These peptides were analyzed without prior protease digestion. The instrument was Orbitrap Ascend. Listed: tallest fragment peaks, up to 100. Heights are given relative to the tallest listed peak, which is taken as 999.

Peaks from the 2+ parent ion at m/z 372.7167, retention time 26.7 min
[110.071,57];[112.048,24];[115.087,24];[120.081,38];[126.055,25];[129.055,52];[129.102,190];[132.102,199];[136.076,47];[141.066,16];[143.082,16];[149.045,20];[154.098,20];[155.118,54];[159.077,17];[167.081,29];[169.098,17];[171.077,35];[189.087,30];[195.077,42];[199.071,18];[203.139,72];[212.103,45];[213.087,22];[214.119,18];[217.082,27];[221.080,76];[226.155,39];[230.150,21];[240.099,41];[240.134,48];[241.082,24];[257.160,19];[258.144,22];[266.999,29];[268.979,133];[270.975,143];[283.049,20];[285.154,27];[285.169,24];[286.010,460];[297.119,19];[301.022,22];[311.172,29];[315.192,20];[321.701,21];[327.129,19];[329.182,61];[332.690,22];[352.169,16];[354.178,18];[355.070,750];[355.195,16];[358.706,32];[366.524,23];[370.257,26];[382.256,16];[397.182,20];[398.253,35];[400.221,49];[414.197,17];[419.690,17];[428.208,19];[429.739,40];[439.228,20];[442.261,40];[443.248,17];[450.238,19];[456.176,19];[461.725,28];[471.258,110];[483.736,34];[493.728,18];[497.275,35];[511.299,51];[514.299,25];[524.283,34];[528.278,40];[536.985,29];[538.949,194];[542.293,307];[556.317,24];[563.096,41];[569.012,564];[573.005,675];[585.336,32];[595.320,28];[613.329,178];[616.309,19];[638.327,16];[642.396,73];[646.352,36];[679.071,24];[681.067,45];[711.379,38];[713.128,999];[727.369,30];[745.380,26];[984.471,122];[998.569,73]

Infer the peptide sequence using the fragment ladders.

The precursor's neutral mass is 743.419 Da, given m/z 372.7167 and charge 2+.

For the b series, read from the N-terminus and start from a proton (1.007):
b2 258.144: +257.137 = a gap that may be E + K, or R + T (this step gives no order)
b3 329.182: +71.038 = A
b4 400.221: +71.039 = A
b5 471.258: +71.037 = A
b6 542.293: +71.035 = A
b7 613.329: +71.036 = A
The whole peptide (MH+ - H2O) lies 113.09 above the last b ion, matching L/I

Sequence with mass gaps: [gap 257.137]AAAAAL. Mass does not tell L from I, so L stands for either.

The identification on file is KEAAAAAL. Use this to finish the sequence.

KE accounts for the 257.137 gap (calc. 257.138).
The peptide's calculated mass is 743.418 Da.

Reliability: 0.98
Matched peaks: {"542.293": "b(6)", "132.102": "y(1)", "613.329": "b(7)", "471.258": "b(5)", "203.139": "y(2)", "329.182": "b(3)", "400.221": "b(4)", "240.134": "b(2)-H2O", "524.283": "b(6)-H2O", "585.336": "a(7)", "311.172": "b(3)-H2O", "595.320": "b(7)-H2O", "514.299": "a(6)", "258.144": "b(2)", "230.150": "a(2)"}